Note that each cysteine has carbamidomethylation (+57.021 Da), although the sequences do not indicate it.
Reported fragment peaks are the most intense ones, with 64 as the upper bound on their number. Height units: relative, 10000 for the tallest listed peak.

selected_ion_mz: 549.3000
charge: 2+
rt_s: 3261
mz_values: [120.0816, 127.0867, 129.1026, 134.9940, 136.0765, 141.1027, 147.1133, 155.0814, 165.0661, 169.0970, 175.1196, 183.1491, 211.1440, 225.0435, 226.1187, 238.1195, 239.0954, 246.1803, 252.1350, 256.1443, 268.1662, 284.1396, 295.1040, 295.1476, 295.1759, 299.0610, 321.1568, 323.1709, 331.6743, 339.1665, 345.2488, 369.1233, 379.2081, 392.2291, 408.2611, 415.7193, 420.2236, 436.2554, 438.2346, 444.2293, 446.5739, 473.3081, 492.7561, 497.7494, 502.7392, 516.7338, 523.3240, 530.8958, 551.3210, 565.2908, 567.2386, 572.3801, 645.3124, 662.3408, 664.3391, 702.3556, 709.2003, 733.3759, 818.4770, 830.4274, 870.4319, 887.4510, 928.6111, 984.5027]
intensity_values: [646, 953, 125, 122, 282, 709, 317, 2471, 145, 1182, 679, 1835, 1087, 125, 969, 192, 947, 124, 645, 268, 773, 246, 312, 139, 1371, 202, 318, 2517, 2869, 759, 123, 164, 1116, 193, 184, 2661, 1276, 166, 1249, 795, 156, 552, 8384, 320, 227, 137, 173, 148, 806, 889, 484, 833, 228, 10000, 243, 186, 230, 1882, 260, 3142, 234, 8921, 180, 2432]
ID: LPGPAPWGFR (very high)
Mass error: +3.3 ppm
Intensity explained: 83%
Bonds covered: 8 of 9
From protein: PDZ and LIM domain protein 3 (PDLIM3, Q53GG5)
Location: 7-16
Residues the ladder does not order: G8-F9
Annotated peaks: 120.08 = Imm-F | 127.09 = internal-PG-CO | 141.10 = internal-PA-CO | 155.08 = internal-PG | 169.10 = internal-PA | 175.12 = y1+ | 183.15 = a2+ | 211.14 = b2+ | 226.12 = internal-GPA | 252.14 = internal-PGP | 256.14 = internal-PW-CO | 268.17 = b3+ | 284.14 = internal-PW | 323.17 = internal-PGPA | 331.67 = y5++ | 379.21 = y3+ | 408.26 = a5+ | 415.72 = y7++ | 420.22 = internal-PGPAP | 436.26 = b5+ | 444.23 = y8++ | 492.76 = y9++ | 565.29 = y4+ | 645.31 = y5-NH3+ | 662.34 = y5+ | 733.38 = y6+ | 830.43 = y7+ | 870.43 = y8-NH3+ | 887.45 = y8+ | 984.50 = y9+

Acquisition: In terms of species, the sample is from Homo sapiens. The peptide ions were fragmented by HCD.